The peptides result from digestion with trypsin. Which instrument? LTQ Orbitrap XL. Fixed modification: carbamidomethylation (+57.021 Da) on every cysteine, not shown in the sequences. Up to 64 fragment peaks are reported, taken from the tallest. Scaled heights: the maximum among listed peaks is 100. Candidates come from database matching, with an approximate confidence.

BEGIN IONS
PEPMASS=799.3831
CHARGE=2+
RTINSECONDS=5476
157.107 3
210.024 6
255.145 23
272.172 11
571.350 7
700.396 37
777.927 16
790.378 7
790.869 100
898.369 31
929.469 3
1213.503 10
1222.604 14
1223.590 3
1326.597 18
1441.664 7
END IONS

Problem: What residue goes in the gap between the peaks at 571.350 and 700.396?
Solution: With a residue mass of 129.043, glutamate (E) matches the gap of 129.046.

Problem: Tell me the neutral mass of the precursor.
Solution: With 1.00728 as the proton mass, (m/z − 1.00728) × 2 = 1596.752 Da.

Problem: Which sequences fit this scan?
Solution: RYYGENDESVLPR
Assignment confidence: high

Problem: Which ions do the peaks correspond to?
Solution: 790.869: precursor-NH3 2+, 700.396: y(6), 898.369: b(7), 255.145: y(2)-NH3, 1326.597: b(11), 272.172: y(2), 1213.503: b(10), 571.350: y(5), 1441.664: y(12), 790.378: precursor-H2O 2+, 157.107: y(1)-H2O, 929.469: y(8)

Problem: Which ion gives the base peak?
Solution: The peak at m/z 790.869 is the ion precursor-NH3 2+, which here means the whole peptide after loss of ammonia.

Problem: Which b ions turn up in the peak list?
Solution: b7, b10 and b11.

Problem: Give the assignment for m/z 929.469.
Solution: m/z 929.469: y(8), the last 8 residues (NDESVLPR), charge 1+.

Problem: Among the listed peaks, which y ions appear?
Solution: y2, y5, y6, y8 and y12.